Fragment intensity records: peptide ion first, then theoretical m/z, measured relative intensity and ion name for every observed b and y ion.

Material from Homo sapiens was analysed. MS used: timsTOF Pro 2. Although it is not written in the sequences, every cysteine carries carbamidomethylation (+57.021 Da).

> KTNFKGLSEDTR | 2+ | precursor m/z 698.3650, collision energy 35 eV
276.167 <100> <y2>
619.356 <64> <b5>
777.374 <67> <y7>
905.469 <48> <y8>
1052.537 <63> <y9>
1120.563 <14> <b10>

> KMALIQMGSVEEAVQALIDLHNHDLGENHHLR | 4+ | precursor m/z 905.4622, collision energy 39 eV
425.262 <14> <y3>
444.264 <66> <b4>
488.260 <100> <y8++>
557.348 <16> <b5>
594.809 <100> <b11++>
659.331 <57> <b12++>
676.364 <42> <y5>
685.407 <28> <b6>
694.849 <15> <b13++>
739.853 <58> <y12++>
744.383 <46> <b14++>
796.395 <28> <y13++>
805.406 <16> <y6>
808.413 <62> <b15++>
816.447 <31> <b7>
873.469 <28> <b8>
910.451 <43> <y15++>
960.501 <16> <b9>
966.993 <35> <y16++>
1002.512 <34> <y17++>
1059.569 <88> <b10>
1066.541 <61> <y18++>
1116.075 <27> <y19++>
1139.600 <88> <b21++>
1151.594 <34> <y20++>
1216.115 <14> <y21++>
1227.598 <36> <y10>
1487.760 <28> <b14>
1529.260 <72> <b28++>

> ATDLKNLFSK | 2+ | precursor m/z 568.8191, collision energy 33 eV
234.145 <65> <y2>
288.119 <27> <b3>
381.213 <100> <y3>
401.203 <11> <b4>
494.297 <29> <y4>
529.298 <29> <b5>
608.340 <30> <y5>
643.341 <13> <b6>
736.435 <63> <y6>
756.425 <36> <b7>
849.519 <47> <y7>
903.493 <24> <b8>
964.546 <11> <y8>

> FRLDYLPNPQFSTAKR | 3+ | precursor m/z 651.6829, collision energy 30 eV
374.251 <36> <y3>
404.721 <75> <b6++>
467.759 <100> <y8++>
532.288 <11> <b4>
558.795 <12> <b9++>
562.331 <72> <y5>
573.307 <66> <y10++>
622.825 <45> <b10++>
695.351 <41> <b5>
696.359 <49> <b11++>
709.399 <37> <y6>
808.435 <65> <b6>
837.458 <40> <y7>
934.510 <50> <y8>
1019.531 <30> <b8>

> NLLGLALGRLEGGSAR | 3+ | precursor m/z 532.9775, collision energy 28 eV
228.134 <33> <b2>
341.218 <29> <b3>
390.210 <29> <y4>
447.231 <21> <y5>
451.744 <37> <y9++>
508.286 <35> <y10++>
511.324 <30> <b5>
543.804 <43> <y11++>
600.346 <17> <y12++>
628.857 <100> <y13++>
676.388 <19> <b14++>
685.399 <49> <y14++>
689.358 <33> <y7>
741.941 <7> <y15++>

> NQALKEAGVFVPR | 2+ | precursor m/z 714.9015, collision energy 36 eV
243.109 <100> <b2>
272.172 <10> <y2>
314.146 <33> <b3>
427.230 <10> <b4>
518.309 <21> <y4>
674.398 <23> <y6>
745.436 <20> <y7>
812.426 <9> <b8>
874.478 <28> <y8>
1002.573 <9> <y9>
1186.694 <50> <y11>

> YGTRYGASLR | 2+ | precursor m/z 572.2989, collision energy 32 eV
446.272 <16> <y4>
478.241 <31> <b4>
503.294 <100> <y5>
641.304 <58> <b5>
666.357 <28> <y6>
769.363 <52> <b7>
856.395 <60> <b8>
923.506 <57> <y8>

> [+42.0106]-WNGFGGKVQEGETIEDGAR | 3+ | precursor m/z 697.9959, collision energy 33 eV
246.156 <34> <y2>
395.188 <100> <b7++>
508.751 <33> <b9++>
660.331 <32> <y6>
716.357 <50> <y13++>
761.379 <36> <y7>
773.370 <27> <b14++>
773.379 <8> <y15++>
789.368 <46> <b7>
875.424 <20> <y17++>
890.421 <95> <y8>
1016.495 <8> <b9>

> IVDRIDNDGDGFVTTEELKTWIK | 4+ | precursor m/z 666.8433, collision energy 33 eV
446.276 <10> <y3>
484.288 <27> <b4>
499.749 <70> <b9++>
523.798 <28> <y8++>
547.324 <36> <y4>
557.262 <70> <b10++>
574.322 <100> <y9++>
624.845 <75> <y10++>
674.380 <26> <y11++>
675.419 <10> <y5>
712.399 <35> <b6>
776.424 <10> <y13++>
788.503 <9> <y6>
826.442 <39> <b7>
833.938 <32> <y14++>
917.545 <23> <y7>
941.469 <38> <b8>
998.490 <11> <b9>
1046.588 <28> <y8>
1147.636 <21> <y9>
1170.539 <15> <b11>
1248.683 <27> <y10>
1317.607 <35> <b12>

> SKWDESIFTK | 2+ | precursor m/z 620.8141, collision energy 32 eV
147.113 <57> <y1>
248.160 <51> <y2>
395.229 <29> <y3>
402.214 <53> <b3>
508.313 <53> <y4>
595.345 <13> <y5>
724.388 <61> <y6>
839.415 <99> <y7>
1025.494 <100> <y8>

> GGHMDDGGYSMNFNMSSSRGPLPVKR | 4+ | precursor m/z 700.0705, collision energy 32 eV
489.175 <38> <b10++>
499.335 <24> <y4>
505.317 <60> <y9++>
548.833 <32> <y10++>
592.349 <100> <y11++>
611.716 <44> <b12++>
613.203 <12> <b6>
657.869 <74> <y12++>
670.225 <82> <b7>
709.472 <35> <y6>
714.891 <51> <y13++>
727.246 <14> <b8>
742.272 <94> <b14++>
766.493 <66> <y7>
788.425 <58> <y14++>
845.446 <73> <y15++>
890.310 <45> <b9>
910.967 <75> <y16++>
954.483 <40> <y17++>
977.342 <41> <b10>
1096.659 <45> <y10>
1108.382 <43> <b11>
1222.425 <11> <b12>

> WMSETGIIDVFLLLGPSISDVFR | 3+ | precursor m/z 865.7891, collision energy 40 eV
421.256 <40> <y3>
736.399 <25> <y6>
920.484 <50> <y8>
977.505 <100> <y9>
1033.466 <60> <b9>
1090.589 <52> <y10>
1279.603 <27> <b11>

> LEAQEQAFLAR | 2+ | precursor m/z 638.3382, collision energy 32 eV
243.134 <83> <b2>
705.404 <100> <y6>
770.368 <57> <b7>
834.447 <52> <y7>
962.505 <50> <y8>
1033.542 <81> <y9>
1162.585 <31> <y10>